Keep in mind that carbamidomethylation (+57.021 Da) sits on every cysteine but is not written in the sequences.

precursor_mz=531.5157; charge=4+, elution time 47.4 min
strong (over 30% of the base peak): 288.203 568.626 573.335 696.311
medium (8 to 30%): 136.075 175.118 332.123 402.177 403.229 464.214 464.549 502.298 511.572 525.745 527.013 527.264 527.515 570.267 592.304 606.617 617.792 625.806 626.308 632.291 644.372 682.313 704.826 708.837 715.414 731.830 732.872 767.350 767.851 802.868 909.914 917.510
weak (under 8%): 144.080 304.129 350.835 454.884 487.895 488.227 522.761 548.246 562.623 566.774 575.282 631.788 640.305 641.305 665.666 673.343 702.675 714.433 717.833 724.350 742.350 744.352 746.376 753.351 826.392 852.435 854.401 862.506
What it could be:
1. QGYAPAATITVPAEAAAVDLR with a calcium ion in place of two protons (+37.947 Da) (unlocalised) (confidence 90%)
Protein's organism: Prevotella intermedia; Precursor neutral mass: 2122.034 Da
Fragment matches: [(175.118, "y1"), (288.203, "y2"), (403.229, "y3"), (502.298, "y4"), (573.335, "y5"), (644.372, "y6"), (715.414, "y7"), (525.745, "y10 2+"), (575.282, "y11 2+"), (625.806, "y12 2+"), (732.872, "y14 2+"), (852.435, "y17 2+"), (566.774, "y11-NH3 2+"), (673.343, "y13-H2O 2+"), (332.123, "b3-NH3"), (402.177, "b4-H2O"), (570.267, "b6-H2O"), (641.305, "b7-H2O"), (742.350, "b8-H2O"), (527.013, "prec-H2O 4+"), (527.264, "prec-NH3 4+"), (136.075, "imm. Y"), (527.515, "prec-NH3 4+ isotope"), (626.308, "y12 2+ isotope")]

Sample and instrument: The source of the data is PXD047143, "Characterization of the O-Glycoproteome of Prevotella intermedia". This sample is of Prevotella intermedia ATCC 25611 = DSM 20706 origin. Sample conditions: strain: ATCC 25611. For digestion, trypsin was used. MS instrument: Orbitrap Fusion Lumos.